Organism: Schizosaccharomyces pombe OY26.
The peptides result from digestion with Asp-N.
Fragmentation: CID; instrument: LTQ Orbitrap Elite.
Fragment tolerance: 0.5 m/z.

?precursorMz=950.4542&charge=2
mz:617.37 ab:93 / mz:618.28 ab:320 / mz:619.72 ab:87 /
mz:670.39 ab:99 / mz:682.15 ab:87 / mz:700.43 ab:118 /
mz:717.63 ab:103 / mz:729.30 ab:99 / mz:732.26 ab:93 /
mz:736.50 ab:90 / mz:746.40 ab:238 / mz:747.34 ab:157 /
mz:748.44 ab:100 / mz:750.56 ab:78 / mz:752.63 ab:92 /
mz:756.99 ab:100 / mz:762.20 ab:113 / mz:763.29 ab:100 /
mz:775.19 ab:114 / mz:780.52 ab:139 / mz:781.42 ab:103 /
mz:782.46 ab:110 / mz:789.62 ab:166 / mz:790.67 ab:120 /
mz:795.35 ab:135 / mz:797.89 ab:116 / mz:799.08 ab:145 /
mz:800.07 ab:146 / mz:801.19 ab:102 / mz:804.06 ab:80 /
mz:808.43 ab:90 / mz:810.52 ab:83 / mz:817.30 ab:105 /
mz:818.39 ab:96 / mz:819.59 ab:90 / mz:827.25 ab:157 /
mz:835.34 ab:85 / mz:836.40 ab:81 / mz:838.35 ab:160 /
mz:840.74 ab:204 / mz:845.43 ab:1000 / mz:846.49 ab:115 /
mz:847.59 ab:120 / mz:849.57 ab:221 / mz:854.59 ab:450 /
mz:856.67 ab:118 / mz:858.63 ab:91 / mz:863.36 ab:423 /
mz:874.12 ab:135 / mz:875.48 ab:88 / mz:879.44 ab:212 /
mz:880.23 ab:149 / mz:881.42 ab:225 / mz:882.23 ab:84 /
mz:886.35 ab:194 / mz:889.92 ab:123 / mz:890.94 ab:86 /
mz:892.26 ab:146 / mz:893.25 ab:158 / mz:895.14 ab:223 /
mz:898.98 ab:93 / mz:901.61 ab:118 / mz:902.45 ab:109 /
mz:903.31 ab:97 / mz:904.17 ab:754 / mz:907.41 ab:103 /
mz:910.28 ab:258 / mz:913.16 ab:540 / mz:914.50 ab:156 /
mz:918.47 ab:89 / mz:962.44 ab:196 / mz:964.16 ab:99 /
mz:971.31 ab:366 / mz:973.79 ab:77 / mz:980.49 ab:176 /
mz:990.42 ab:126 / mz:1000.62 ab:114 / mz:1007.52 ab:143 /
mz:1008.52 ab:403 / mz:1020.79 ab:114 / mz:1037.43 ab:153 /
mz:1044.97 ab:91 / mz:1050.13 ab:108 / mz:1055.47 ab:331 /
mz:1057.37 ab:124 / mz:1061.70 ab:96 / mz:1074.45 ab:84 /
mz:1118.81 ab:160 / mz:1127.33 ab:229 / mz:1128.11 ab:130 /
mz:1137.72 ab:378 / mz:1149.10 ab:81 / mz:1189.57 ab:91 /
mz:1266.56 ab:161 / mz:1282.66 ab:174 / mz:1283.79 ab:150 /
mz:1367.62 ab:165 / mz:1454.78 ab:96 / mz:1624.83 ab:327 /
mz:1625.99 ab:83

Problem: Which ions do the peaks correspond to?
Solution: 1055.47 (y10), 1282.66 (y12), 618.28 (b5), 746.40 (b6), 845.43 (b7), 1008.52 (b8), 1137.72 (b9), 1266.56 (b10), 1367.62 (b11), 1454.78 (b12), 1624.83 (b14), 863.36 (b15++), 913.16 (b16++), 729.30 (b6-NH3), 846.49 (b7 13C), 1283.79 (y12 13C), 1625.99 (b14 13C)

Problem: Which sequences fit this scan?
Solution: DKC[Carbamidomethyl]TIQVYEETSGLTVG
Conf.: high, 99%

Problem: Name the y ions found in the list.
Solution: y10 and y12.

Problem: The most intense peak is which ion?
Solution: The ion b7 accounts for m/z 845.43: the first 7 residues (DKCTIQV), charge 1+.

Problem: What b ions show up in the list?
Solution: b5, b6, b7, b8, b9, b10, b11, b12, b14, b15 and b16.